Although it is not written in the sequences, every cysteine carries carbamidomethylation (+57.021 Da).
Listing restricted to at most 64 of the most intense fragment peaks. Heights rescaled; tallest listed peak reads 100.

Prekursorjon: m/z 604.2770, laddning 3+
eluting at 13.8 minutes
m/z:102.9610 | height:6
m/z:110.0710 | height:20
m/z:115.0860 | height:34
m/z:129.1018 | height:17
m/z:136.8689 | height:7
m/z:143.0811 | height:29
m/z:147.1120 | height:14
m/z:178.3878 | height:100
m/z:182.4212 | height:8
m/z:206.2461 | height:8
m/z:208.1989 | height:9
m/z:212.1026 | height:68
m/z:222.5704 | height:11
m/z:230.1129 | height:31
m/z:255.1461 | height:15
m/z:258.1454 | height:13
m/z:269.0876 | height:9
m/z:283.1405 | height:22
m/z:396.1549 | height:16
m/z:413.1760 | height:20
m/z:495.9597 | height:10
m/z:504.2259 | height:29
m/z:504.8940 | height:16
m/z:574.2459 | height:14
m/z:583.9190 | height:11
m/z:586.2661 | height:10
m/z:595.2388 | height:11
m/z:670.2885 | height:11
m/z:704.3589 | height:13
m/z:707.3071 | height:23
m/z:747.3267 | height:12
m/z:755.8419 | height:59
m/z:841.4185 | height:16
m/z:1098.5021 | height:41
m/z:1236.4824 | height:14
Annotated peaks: [(147.1120, "y1 +K"), (704.3589, "y7"), (841.4185, "y8 +H"), (1098.5021, "y10 +PC"), (707.3071, "y14++"), (755.8419, "y15++ +P"), (143.0811, "b2 +AA"), (230.1129, "b3 +S"), (1236.4824, "b13"), (129.1018, "y1-H2O"), (258.1454, "y2-NH3"), (670.2885, "y13-NH3++"), (747.3267, "y15-NH3++"), (212.1026, "b3-H2O"), (283.1405, "b4-H2O"), (115.0860, "a2"), (413.1760, "int PGSGN"), (110.0710, "Imm-H")]
Plausible peptides:
#1 AASAPGSGNPCHEASAAQK (confidence 99%)
Mods: only the fixed ones; Theoretical neutral mass: 1809.8064 Da; Intensity explained: 61%; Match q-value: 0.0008; Protein's organism: Homo sapiens; Stretches of unproven order: G6-N9, P10-C11, A14-Q18

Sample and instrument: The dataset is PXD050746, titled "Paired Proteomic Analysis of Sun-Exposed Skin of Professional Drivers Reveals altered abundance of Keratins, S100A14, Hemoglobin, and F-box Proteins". The sample under study is from Homo sapiens. Experimental condition: material: facial skin (microdermabrasion sample). Proteolytic enzyme: trypsin. Fragment spectra were generated by HCD and measured on Orbitrap Fusion Lumos.